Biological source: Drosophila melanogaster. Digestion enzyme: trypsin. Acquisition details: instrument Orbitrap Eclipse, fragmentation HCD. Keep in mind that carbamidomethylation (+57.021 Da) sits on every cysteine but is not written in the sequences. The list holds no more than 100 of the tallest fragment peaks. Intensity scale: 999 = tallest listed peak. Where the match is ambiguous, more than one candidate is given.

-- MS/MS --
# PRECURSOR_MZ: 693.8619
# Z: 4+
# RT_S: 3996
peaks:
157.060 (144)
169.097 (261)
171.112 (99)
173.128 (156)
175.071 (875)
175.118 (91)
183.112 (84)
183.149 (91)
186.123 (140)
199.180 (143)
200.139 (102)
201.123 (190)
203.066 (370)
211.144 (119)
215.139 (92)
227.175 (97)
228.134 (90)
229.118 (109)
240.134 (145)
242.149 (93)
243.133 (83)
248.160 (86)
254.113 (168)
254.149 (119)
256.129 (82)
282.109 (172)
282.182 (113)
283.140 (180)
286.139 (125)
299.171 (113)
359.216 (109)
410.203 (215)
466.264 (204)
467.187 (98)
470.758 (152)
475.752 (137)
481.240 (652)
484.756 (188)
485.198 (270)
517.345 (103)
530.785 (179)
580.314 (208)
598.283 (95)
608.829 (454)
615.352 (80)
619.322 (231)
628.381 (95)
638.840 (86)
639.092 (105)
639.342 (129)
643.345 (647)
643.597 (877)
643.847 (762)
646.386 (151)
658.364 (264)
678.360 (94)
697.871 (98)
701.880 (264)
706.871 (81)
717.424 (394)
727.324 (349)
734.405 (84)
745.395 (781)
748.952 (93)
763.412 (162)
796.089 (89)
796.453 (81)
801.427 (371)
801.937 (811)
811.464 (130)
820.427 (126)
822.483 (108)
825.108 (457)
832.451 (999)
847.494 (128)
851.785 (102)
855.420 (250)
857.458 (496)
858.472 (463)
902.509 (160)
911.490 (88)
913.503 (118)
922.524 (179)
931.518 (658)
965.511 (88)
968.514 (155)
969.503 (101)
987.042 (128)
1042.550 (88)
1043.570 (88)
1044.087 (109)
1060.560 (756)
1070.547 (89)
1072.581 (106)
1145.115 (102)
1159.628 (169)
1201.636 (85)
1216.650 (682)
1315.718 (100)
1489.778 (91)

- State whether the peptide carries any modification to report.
  No, there is none to report.

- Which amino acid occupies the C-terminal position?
  K, that is, lysine.

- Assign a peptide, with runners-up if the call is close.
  {"DSPANSDLEKILSSVGVEVDAERLTK": 0.99}

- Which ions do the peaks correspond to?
  y7	832.451
y24++++ 13C	643.597
a2	175.071
y15++	801.937
y14++	745.395
y24++++ 13C2	643.847
y9	1060.560
y11	1216.650
y8	931.518
y24++++	643.345
y24+++	857.458
y16++	858.472
y23+++	825.108
y11++	608.829
y6	717.424
y22+++	801.427
b2	203.066
b5	485.198
y13++	701.880
y12++	658.364
internal PA	169.097
y10++	580.314
y8++	466.264
internal LS	201.123
internal PAN	283.140
y17++	922.524
y9++	530.785
b3-H2O	282.109
y10	1159.628
y21+++	763.412
internal LS-CO	173.128
y5	646.386
internal IL-CO	199.180
y18++	987.042
internal GVE	286.139
y8-H2O	913.503
y6++	359.216
internal DL	229.118
y4	517.345
y12	1315.718
b5-H2O	467.187
internal IL	227.175
internal PANSDL	598.283
y5-H2O	628.381
internal LT	215.139
y14	1489.778
y9-H2O	1042.550
y2	248.160
y22++	1201.636
internal LS-H2O	183.112
y20+++	734.405
internal LE	243.133
internal SPA	256.129
y17+++	615.352